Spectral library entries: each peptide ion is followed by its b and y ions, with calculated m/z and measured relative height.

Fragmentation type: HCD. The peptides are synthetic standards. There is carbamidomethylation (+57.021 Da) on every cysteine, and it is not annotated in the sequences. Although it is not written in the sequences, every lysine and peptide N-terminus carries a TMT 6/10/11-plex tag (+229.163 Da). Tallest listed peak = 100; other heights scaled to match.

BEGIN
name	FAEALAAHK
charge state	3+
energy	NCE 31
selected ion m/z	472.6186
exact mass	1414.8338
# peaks
257.171		100.0 <y2++>
292.690		39.0 <y3++>
328.208		25.0 <y4++>
376.276		86.0 <y1>
377.239		2.0 <b1>
384.750		5.0 <y5++>
420.269		8.0 <y6++>
448.276		4.0 <b2>
513.335		69.0 <y2>
520.309		2.0 <y8++>
520.790		5.0 <b8++>
577.318		25.0 <b3>
584.372		34.0 <y3>
648.355		80.0 <b4>
655.409		21.0 <y4>
761.440		43.0 <b5>
768.493		2.0 <y5>
832.477		30.0 <b6>
903.514		22.0 <b7>
END

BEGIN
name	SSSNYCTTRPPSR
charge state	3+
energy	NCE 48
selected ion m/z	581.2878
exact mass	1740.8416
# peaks
175.119		76.0 <y1>
228.632		8.0 <y4++>
262.151		6.0 <y2>
306.682		3.0 <y5++>
317.202		19.0 <b1>
357.206		2.0 <y6++>
359.204		26.0 <y3>
404.234		31.0 <b2>
407.730		2.0 <y7++>
456.257		100.0 <y4>
487.745		3.0 <y8++>
491.266		46.0 <b3>
569.277		4.0 <y9++>
605.309		89.0 <b4>
612.358		1.0 <y5>
626.299		1.0 <y10++>
643.803		2.0 <b9++>
669.815		2.0 <y11++>
713.331		2.0 <y12++>
768.373		15.0 <b5>
784.372		2.0 <b12++>
928.403		3.0 <b6>
1029.451		1.0 <b7>
1130.499		1.0 <b8>
END

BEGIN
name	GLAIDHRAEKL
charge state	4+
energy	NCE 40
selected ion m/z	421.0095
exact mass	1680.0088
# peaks
132.102		3.0 <y1>
287.192		47.0 <b1>
328.205		4.0 <y6+++>
400.276		100.0 <b2>
418.745		1.0 <b6++>
423.274		7.0 <y5++>
471.313		83.0 <b3>
489.360		10.0 <y2>
491.803		94.0 <y6++>
532.314		2.0 <b8++>
549.317		18.0 <y7++>
584.397		4.0 <b4>
596.835		2.0 <b9++>
605.859		5.0 <y8++>
618.402		5.0 <y3>
641.377		2.0 <y9++>
689.440		15.0 <y4>
699.424		7.0 <b5>
END

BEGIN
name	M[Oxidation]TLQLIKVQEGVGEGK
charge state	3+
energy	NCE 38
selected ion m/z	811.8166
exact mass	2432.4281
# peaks
376.276		54.0 <y1>
377.206		17.0 <b1>
388.229		4.0 <y6++>
433.297		97.0 <y2>
478.253		10.0 <b2>
562.340		22.0 <y3>
591.337		8.0 <b3>
619.361		100.0 <y4>
651.915		18.0 <b7++>
701.449		12.0 <b8++>
718.430		23.0 <y5>
719.396		9.0 <b4>
744.943		53.0 <y10++>
765.478		5.0 <b9++>
775.451		98.0 <y6>
801.485		28.0 <y11++>
829.999		6.0 <b10++>
832.480		11.0 <b5>
858.027		21.0 <y12++>
904.494		45.0 <y7>
922.056		18.0 <y13++>
945.564		6.0 <b6>
978.598		55.0 <y14++>
1029.122		27.0 <y15++>
1032.552		46.0 <y8>
1131.621		40.0 <y9>
1488.879		9.0 <y10>
END

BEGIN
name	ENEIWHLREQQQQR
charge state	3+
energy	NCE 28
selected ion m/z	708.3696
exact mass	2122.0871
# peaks
175.119		92.9 <y1>
303.178		7.1 <y2>
359.213		21.4 <b1>
431.236		14.3 <y3>
519.764		28.6 <b6++>
543.294		14.3 <y8++>
559.295		7.1 <y4>
576.306		21.4 <b7++>
602.298		71.4 <b3>
611.824		21.4 <y9++>
654.357		35.7 <b8++>
687.353		71.4 <y5>
715.382		42.8 <b4>
718.878		50.0 <b9++>
761.405		100.0 <y11++>
782.907		14.3 <b10++>
816.396		28.6 <y6>
846.936		21.4 <b11++>
882.948		28.6 <y13++>
901.462		28.6 <b5>
910.966		42.8 <b12++>
974.995		57.1 <b13++>
END